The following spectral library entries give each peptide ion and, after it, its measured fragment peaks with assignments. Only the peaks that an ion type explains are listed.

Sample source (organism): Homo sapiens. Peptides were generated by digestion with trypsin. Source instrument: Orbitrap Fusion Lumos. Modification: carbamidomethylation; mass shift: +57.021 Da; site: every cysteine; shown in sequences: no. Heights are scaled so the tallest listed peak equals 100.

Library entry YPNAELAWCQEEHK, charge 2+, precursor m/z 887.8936
212.104 41 int(PN)
233.129 36 a2
412.185 36 int(PNAE)
575.246 34 b5
806.363 45 y13++
830.349 52 y6
1016.426 95 y7
1087.473 100 y8
1200.560 45 y9
1329.584 54 y10
1400.617 36 y11
1514.680 42 y12
Confidence: very strong

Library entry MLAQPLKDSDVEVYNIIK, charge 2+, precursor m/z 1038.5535
183.149 15 int(PL-CO)
200.102 18 int(AQ)
211.143 12 int(PL)
217.136 84 a2
242.185 14 y2-H2O
245.131 100 b2
260.196 45 y2
278.113 27 int(YN)
313.187 15 int(LAQ)
316.169 54 b3
339.241 23 int(PLK)
373.280 16 y3
444.227 39 b4
487.327 21 y4
650.382 20 y5
664.331 54 b12++
713.866 16 b13++
714.365 18 b13++ M+1
749.456 19 y6
795.392 18 b14++
816.943 39 y14++
872.466 23 y15-NH3++
908.958 17 b16++
977.560 26 y8
1030.040 16 precursor-NH3++
1099.546 18 b10
1179.618 20 y10
1294.656 46 y11
1327.658 35 b12
1328.661 36 b12 M+1
1422.735 32 y12
1426.708 26 b13
1589.798 15 b14
1632.879 93 y14
Confidence: very strong

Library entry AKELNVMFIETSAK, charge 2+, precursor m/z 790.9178
147.112 15 y1
200.139 37 b2
218.150 11 y2
305.181 13 y3
311.171 15 b3-H2O
329.182 32 b3
388.219 100 y4-H2O
406.228 26 y4
442.264 13 b4
535.272 21 y5
648.354 16 y6
655.375 8 b6
782.395 9 precursor-NH3++
795.425 29 y7
926.464 65 y8
933.476 8 b8
1025.537 31 y9
1139.571 43 y10
1252.659 33 y11
1381.699 40 y12
Confidence: very strong

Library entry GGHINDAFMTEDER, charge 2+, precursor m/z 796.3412
158.092 2 y1-NH3
175.118 11 y1
195.087 2 int(GH)
223.155 10 int(HI-CO)
224.114 11 a3
234.098 20 b3-H2O
251.149 6 int(HI)
252.108 100 b3
286.150 2 y2-H2O
287.133 2 y2-NH3
301.114 2 int(NDA)
304.161 52 y2
337.198 11 a4
347.181 3 b4-H2O
365.192 17 b4
419.188 5 y3
448.184 2 int(NDAF)
451.238 1 a5
479.236 5 b5
548.232 3 y4
577.236 4 b6-NH3
594.261 9 b6
637.308 2 a7
647.289 1 b7-H2O
648.272 3 b7-NH3
649.277 9 y5
665.300 6 b7
730.810 1 y12-NH3++
739.321 5 y12++
780.319 12 y6
784.374 2 a8
787.340 3 precursor-H2O++
812.369 3 b8
927.385 19 y7
998.423 33 y8
1113.448 19 y9
1209.473 3 y10-H2O
1210.471 8 y10-NH3
1227.491 73 y10
1288.526 2 b12
1322.566 1 y11-H2O
1323.545 3 y11-NH3
1340.576 33 y11
Confidence: very strong